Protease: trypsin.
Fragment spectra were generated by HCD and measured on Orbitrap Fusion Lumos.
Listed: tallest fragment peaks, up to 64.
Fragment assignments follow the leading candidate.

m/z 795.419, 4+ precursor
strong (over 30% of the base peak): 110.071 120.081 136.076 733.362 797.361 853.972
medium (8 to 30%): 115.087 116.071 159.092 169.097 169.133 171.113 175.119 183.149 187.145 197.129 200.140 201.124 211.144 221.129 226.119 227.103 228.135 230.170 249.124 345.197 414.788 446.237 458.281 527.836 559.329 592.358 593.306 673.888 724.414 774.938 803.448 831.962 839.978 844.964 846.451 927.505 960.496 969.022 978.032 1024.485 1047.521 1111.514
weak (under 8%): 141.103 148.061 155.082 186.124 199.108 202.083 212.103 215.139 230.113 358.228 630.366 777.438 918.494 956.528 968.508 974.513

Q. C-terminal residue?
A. Arginine, R.

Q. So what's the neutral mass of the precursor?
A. 3177.647 Da, found by subtracting 1.00728 from the m/z and multiplying the difference by 4.

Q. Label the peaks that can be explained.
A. 175.119 y1; 446.237 y4; 593.306 y5; 797.361 y7; 1024.485 y9; 1111.514 y10; 358.228 b1; 414.788 b3++; 527.836 b5++; 592.358 b6++; 673.888 b7++; 724.414 b8++; 774.938 b9++; 803.448 b10++; 853.972 b11++; 927.505 b12++; 978.032 b13++; 733.362 y7-CH4SO; 846.451 y8-CH4SO; 960.496 y9-CH4SO; 1047.521 y10-CH4SO; 844.964 b11-H2O++; 918.494 b12-H2O++; 969.022 b13-H2O++; 171.113 internal LG; 187.145 internal TL-CO; 197.129 internal TL-H2O; 199.108 internal PE-CO; 200.140 internal NL-CO; 201.124 internal LS; 202.083 internal SN; 215.139 internal TL; 221.129 internal TF-CO; 227.103 internal PE; 228.135 internal NL; 249.124 internal TF; 120.081 immonium F; 136.076 immonium Y; 230.170 tag ion

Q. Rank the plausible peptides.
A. [TMT6plex]-QLK[TMT6plex]PEEYTTGTFTLSNLGM[Oxidation]FGVDR
ID confidence: secure, 99%